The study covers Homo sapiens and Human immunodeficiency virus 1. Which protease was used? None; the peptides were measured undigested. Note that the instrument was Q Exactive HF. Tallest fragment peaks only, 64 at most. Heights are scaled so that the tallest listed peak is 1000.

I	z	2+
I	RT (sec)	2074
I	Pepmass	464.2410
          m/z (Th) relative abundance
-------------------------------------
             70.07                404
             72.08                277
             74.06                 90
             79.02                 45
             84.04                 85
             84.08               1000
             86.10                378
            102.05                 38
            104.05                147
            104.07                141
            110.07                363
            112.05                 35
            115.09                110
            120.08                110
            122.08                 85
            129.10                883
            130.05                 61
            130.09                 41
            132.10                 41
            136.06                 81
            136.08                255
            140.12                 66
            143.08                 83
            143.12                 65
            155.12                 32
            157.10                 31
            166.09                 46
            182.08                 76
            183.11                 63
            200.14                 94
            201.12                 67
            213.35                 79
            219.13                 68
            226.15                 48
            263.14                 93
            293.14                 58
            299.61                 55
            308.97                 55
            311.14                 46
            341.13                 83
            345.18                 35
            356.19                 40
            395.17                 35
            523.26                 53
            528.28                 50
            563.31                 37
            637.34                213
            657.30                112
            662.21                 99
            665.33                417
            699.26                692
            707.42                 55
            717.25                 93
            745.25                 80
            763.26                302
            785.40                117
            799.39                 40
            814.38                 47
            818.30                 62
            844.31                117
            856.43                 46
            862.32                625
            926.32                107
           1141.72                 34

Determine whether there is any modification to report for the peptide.
The answer is no.

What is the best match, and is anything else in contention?
AAKDAAHML
Estimated probability: 0.99
Lower-ranked matches: -

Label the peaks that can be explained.
- 84.08: imm. K-NH3
- 86.10: imm. L/I
- 104.05: imm. M
- 110.07: imm. H
- 115.09: a2
- 132.10: y1
- 143.08: b2
- 263.14: y2
- 395.17: internal-DAAH
- 528.28: b6
- 637.34: a7
- 657.30: y6
- 665.33: b7
- 785.40: y7
- 856.43: y8